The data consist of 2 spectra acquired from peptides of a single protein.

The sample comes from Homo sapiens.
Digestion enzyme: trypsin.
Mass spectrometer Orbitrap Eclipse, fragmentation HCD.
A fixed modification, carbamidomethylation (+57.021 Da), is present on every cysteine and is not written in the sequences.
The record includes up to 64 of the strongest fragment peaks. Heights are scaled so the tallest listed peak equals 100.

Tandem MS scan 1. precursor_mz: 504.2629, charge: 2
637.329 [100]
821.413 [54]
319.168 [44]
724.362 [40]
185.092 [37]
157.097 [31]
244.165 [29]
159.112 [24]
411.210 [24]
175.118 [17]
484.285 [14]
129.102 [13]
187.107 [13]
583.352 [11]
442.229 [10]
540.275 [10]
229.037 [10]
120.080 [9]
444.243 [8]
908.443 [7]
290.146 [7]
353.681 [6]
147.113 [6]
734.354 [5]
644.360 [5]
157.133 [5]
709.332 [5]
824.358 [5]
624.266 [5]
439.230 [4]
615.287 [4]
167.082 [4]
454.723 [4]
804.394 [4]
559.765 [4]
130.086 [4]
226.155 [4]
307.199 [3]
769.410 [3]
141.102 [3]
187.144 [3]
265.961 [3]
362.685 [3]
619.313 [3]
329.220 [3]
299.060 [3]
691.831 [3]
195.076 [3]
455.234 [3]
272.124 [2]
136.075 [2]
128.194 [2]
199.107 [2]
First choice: VSPSPTTYR, confident, 99%
Peak annotations: {"imm. Y": 136.08, "internal-SP-CO": 157.10, "a2": 159.11, "internal-SP-H2O": 167.08, "y1": 175.12, "internal-SP": 185.09, "b2": 187.11, "internal-PT": 199.11, "internal-SPS": 272.12, "y5²⁺": 319.17, "y6-H2O²⁺": 353.68, "y6²⁺": 362.69, "y7²⁺": 411.21, "y3": 439.23, "y8²⁺": 454.72, "y4": 540.28, "y5-H2O": 619.31, "y5": 637.33, "y6": 724.36, "y7-NH3": 804.39, "y7": 821.41, "y8": 908.44}

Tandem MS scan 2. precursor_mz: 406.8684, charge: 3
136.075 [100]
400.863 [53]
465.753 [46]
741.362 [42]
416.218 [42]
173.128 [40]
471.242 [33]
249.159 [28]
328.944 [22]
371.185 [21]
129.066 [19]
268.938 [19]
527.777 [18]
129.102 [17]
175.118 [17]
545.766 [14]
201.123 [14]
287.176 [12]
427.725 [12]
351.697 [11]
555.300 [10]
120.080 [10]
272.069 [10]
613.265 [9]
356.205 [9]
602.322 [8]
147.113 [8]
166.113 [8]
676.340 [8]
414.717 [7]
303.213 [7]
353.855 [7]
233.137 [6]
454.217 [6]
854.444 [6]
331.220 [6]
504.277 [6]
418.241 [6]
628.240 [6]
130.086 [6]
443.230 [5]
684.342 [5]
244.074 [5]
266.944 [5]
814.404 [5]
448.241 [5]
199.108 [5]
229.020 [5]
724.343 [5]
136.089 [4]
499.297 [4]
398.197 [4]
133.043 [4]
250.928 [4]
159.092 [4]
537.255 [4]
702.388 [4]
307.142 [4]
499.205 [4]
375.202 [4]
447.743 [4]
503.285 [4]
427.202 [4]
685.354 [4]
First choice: QCVEEIERR, confident, 99%
Peak annotations: {"imm. C(cam)": 133.04, "y2²⁺": 166.11, "y1": 175.12, "b2-NH3": 272.07, "y4²⁺": 287.18, "y2": 331.22, "y5²⁺": 351.70, "precursor-H2O³⁺": 400.86, "y6²⁺": 416.22, "y7²⁺": 465.75, "internal-VEEI": 471.24, "y8-NH3²⁺": 537.26, "y8²⁺": 545.77, "b5-H2O": 628.24, "y5-NH3": 685.35, "y5": 702.39, "y6-NH3": 814.40}
Probably mixed in: YLSLGEHDRK [z=3] - y1 147.11, y2 303.21, y3 418.24, y4 555.30, y5 684.34, y6 741.36, y7 854.44

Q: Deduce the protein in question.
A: Breakpoint cluster region protein (BCR, P11274).

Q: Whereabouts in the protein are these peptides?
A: VSPSPTTYR (353-361), QCVEEIERR (1073-1081).

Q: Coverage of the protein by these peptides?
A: That is 18 of 1271 residues, so 1%.